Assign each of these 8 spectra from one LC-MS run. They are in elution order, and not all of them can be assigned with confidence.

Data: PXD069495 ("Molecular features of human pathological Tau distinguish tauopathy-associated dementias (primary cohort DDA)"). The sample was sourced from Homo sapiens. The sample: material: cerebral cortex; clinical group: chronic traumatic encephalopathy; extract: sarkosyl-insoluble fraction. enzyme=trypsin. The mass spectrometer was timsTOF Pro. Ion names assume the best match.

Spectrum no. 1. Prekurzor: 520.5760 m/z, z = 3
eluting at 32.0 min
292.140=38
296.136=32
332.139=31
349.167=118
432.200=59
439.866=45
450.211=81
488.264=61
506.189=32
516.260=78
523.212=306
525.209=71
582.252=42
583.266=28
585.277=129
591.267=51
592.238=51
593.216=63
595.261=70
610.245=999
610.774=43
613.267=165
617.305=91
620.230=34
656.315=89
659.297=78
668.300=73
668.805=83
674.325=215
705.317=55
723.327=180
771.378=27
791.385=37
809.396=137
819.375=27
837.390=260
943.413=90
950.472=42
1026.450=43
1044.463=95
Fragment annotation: 349.167 y2 | 523.212 y3 | 610.245 y4 | 723.327 y5 | 943.413 y7 | 1044.463 y8 | 591.267 y9 2+ | 668.300 y11 2+ | 516.260 b5 | 617.305 b6 | 674.325 b7 | 837.390 b8 | 950.472 b9 | 332.139 y2-NH3 | 506.189 y3-NH3 | 592.238 y4-H2O | 593.216 y4-NH3 | 705.317 y5-H2O | 1026.450 y8-H2O | 582.252 y9-H2O 2+ | 610.774 y10-H2O 2+ | 659.297 y11-H2O 2+ | 656.315 b7-H2O | 819.375 b8-H2O | 488.264 a5 | 809.396 a8 | 292.140 PGH internal | 296.136 GHT internal | 450.211 PGHTG internal | 668.805 y11 2+ iso1
Likeliest peptide: [Glu->pyro-Glu]-ELPGHTGYLSC[Propionamide]C[Propionamide]R
Reliability: 60%
Precursor neutral mass: 1558.706 Da

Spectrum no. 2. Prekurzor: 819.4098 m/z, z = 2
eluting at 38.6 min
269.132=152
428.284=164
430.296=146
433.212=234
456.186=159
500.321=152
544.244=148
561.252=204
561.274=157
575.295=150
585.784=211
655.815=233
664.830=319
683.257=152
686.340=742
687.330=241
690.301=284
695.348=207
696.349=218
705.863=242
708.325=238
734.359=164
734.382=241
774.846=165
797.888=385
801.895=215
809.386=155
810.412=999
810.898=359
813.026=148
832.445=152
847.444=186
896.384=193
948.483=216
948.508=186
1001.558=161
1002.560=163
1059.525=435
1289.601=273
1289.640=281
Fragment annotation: 734.359 y7 | 847.444 y8 | 948.508 y9 | 1059.525 y10 | 695.348 y13 2+ | 690.301 b6 | 585.784 y11-NH3 2+ | 686.340 y13-H2O 2+ | 433.212 b4-H2O | 561.274 b5-H2O | 810.412 precursor-H2O 2+ | 810.898 precursor-NH3 2+
Likeliest peptide: TFTTQE[Dehydrated]TITNAETAK
Reliability: 35%
Precursor neutral mass: 1636.805 Da

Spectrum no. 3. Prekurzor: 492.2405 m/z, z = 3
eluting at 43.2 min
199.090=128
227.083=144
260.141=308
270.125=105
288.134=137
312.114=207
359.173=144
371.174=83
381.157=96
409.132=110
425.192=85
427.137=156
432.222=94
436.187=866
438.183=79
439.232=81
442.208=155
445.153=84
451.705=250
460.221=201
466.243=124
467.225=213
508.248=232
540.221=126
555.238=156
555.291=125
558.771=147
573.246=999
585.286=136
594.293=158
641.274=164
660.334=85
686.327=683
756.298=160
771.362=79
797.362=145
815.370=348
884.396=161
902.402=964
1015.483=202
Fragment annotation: 436.187 y3 | 573.246 y4 | 686.327 y5 | 815.370 y6 | 902.402 y7 | 451.705 y7 2+ | 1015.483 y8 | 508.248 y8 2+ | 558.771 y9 2+ | 594.293 y10 2+ | 288.134 b3 | 359.173 b4 | 460.221 b5 | 660.334 b7 | 555.238 y4-H2O | 797.362 y6-H2O | 884.396 y7-H2O | 585.286 y10-H2O 2+ | 270.125 b3-H2O | 442.208 b5-H2O | 555.291 b6-H2O | 771.362 b8-H2O | 260.141 a3 | 432.222 a5 | 312.114 HC[Propionamide] internal | 427.137 HC[Propionamide]D internal | 467.225 SELH internal | 540.221 LHC[Propionamide]D internal
Likeliest peptide: GT[Dehydrated]FATLSELHC[Propionamide]DK
Reliability: 85%
Mods: dehydration on T2 and propionamide on C11; Chemical formula: C64H99N17O21S; Calculated monoisotopic mass: 1473.6922 Da; Explained intensity: 85%; Precursor neutral mass: 1473.700 Da

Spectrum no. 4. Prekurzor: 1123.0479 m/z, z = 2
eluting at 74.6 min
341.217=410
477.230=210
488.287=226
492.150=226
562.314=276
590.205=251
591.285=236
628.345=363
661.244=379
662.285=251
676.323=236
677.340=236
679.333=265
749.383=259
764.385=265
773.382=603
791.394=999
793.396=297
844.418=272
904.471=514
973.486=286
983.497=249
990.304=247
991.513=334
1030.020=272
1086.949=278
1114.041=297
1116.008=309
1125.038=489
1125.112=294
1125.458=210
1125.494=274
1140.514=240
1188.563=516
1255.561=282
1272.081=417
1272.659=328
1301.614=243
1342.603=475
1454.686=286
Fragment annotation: nothing assigned
Likeliest peptide: unknown
Precursor neutral mass: 2244.081 Da

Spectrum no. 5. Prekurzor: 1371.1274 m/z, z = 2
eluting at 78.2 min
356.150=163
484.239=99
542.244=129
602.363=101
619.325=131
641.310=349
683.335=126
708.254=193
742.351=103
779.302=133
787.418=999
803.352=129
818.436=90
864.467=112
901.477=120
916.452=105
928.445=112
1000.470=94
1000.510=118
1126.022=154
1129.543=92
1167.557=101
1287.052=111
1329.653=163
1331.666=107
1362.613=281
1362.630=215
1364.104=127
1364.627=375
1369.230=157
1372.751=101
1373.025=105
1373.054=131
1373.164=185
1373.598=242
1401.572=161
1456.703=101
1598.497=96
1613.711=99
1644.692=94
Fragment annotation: 619.325 y5 | 787.418 y7 | 916.452 y8 | 1613.711 y14 | 1000.470 y18 2+ | 742.351 b6 | 928.445 b8 | 1456.703 b13 | 1362.613 precursor-NH3 2+ | 641.310 PANQMV internal
Likeliest peptide: AYHEQLSVAEITNAC[Trioxidation]FEPANQMVK
Reliability: 35%
Precursor neutral mass: 2740.240 Da

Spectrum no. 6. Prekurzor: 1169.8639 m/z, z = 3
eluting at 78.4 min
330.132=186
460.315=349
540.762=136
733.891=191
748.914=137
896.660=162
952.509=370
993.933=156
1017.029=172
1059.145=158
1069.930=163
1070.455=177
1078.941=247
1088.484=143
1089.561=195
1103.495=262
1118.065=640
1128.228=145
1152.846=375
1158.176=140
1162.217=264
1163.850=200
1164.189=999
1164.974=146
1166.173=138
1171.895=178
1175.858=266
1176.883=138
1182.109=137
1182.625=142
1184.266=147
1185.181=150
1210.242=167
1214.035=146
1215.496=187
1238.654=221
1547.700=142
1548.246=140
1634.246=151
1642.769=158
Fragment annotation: 460.315 y4 | 1089.561 y22 2+ | 1118.065 y23 2+ | 1182.109 y24 2+ | 1238.654 y25 2+ | 1078.941 b17 2+ | 1069.930 b17-H2O 2+ | 1163.850 precursor-H2O 3+ | 1164.189 precursor-NH3 3+
Likeliest peptide: EC[Propionamide]ENC[Propionamide]DC[Propionamide]LQGFQLTHSLGGGTGSGM[Oxidation]GTLLISK with a sodium ion in place of a proton (+21.982 Da); the site is not settled
Reliability: 40%
Precursor neutral mass: 3506.570 Da

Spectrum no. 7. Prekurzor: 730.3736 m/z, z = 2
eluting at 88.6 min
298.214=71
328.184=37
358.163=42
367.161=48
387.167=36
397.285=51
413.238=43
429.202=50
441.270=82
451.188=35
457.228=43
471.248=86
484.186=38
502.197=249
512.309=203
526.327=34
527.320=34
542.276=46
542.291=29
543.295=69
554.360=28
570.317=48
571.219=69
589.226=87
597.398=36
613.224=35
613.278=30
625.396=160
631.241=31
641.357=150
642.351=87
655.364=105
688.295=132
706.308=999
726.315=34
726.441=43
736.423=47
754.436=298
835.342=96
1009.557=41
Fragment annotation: 451.188 y4 | 706.308 y7 | 835.342 y8 | 298.214 b3 | 397.285 b4 | 512.309 b5 | 625.396 b6 | 754.436 b7 | 1009.557 b10 | 688.295 y7-H2O | 736.423 b7-H2O | 597.398 a6 | 726.441 a7 | 358.163 DLE internal | 441.270 ILVD internal | 457.228 VDLE internal | 502.197 PGTMD internal | 589.226 PGTMDS internal
Likeliest peptide: AILVDLEPGTMDSV
Reliability: 90%
Mods: none; Chemical formula: C63H106N14O23S; Calculated monoisotopic mass: 1458.7276 Da; Explained intensity: 70%; Precursor neutral mass: 1458.733 Da

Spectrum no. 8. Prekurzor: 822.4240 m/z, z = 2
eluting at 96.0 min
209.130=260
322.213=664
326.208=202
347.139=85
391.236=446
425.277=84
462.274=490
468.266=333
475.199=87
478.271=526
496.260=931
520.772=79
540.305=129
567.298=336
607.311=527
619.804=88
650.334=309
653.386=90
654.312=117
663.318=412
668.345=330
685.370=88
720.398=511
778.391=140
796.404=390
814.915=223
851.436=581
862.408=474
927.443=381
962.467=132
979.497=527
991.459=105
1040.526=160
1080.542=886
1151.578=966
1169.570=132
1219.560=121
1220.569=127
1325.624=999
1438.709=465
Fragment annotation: 862.408 y8 | 991.459 y9 | 1219.560 y11 | 326.208 b3 | 425.277 b4 | 540.305 b5 | 653.386 b6 | 1220.569 y11 iso1
Likeliest peptide: [Formyl]-AILVDLEPGTMDSVR
Reliability: 35%
Precursor neutral mass: 1642.833 Da